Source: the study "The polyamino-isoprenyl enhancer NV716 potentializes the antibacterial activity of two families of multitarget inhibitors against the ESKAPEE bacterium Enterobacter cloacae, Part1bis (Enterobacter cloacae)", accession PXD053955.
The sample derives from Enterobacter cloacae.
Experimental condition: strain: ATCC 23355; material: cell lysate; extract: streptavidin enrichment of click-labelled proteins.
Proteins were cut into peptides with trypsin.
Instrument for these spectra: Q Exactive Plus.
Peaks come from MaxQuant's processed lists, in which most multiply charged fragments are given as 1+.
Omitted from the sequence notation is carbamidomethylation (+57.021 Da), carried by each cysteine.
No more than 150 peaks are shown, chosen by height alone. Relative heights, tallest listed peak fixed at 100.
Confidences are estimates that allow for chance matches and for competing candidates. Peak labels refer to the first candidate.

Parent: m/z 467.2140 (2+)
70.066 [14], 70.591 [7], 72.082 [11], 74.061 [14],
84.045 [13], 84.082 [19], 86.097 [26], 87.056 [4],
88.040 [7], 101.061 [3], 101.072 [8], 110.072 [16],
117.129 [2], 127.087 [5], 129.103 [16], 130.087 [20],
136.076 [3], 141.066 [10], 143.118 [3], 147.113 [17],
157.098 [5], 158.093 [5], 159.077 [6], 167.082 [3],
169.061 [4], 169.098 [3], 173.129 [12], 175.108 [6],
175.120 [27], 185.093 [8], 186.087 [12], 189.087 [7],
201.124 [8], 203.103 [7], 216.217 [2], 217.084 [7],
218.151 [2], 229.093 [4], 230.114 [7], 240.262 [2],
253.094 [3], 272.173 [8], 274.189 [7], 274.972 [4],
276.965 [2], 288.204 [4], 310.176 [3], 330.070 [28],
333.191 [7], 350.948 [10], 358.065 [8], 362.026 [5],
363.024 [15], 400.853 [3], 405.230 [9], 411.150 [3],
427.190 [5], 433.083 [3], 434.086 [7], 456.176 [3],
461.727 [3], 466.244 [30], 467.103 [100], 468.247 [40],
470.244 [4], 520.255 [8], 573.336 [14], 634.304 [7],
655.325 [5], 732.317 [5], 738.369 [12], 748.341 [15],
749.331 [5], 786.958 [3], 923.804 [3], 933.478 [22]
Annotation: 175.120 y1 +R | 274.189 y2 +V | 405.230 y3 +M | 520.255 y4 +D | 634.304 y5 +N | 748.341 y6 +N | 186.087 b2 +AN | 169.061 b2-NH3 | 158.093 a2 | 72.082 immonium V | 87.056 immonium N | 88.040 immonium D
Top candidate: ANNNDMVR, probability 0.99
Elemental formula: C35H60N14O14S
Precursor neutral mass: 932.413 Da